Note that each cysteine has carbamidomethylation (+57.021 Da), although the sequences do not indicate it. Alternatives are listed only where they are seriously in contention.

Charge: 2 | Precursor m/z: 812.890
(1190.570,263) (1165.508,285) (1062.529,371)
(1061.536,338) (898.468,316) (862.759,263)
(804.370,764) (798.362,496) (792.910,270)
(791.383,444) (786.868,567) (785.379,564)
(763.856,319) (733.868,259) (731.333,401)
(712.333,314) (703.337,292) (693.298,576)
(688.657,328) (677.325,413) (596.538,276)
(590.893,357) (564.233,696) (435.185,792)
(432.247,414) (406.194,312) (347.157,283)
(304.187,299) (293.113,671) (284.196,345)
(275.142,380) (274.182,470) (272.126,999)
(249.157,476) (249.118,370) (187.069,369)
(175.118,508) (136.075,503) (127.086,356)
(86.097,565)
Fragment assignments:
| m/z | ion |
|---|---|
| 272.126 | b2 |
| 435.185 | b3 |
| 804.370 | p-NH3^2 |
| 564.233 | b4 |
| 293.113 | int. YE |
| 86.097 | immonium L/I |
| 785.379 | y7 |
| 175.118 | y1 |
| 136.075 | immonium Y |
| 274.182 | y2 |
| 432.247 | y4 |
| 677.325 | y11^2 |
| 1061.536 | y9 |
| 898.468 | y8 |
| 406.194 | int. IYE |
| 1190.570 | y10 |
| 733.868 | y12^2 |
Putative IDs:
1) (carb)-DIYEYIESHGTVR, highly likely
Modifications: carbamylation on the N-terminus
Calculated monoisotopic mass: 1623.7529 Da
Backbone bonds with an ion: 9 of 12
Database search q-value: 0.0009
Taxon: Haloferax mediterranei

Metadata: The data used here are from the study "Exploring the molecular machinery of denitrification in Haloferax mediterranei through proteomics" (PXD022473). Species sampled: Haloferax mediterranei ATCC 33500. Sample conditions: strain: R-4 (ATCC 33500); material: membrane fraction (detergent micelles); genotype: wild type; treatment: anaerobic with 50 mM nitrate (denitrifying); time: 6 days anaerobic incubation; medium: 20% salt water with 0.5% yeast extract; extract: Triton X-100 solubilised membrane proteins; method: reversed-phase peptide LC, positive ESI QTOF, Auto MS/MS. Protein digestion was performed with trypsin. The data were collected using CID fragmentation.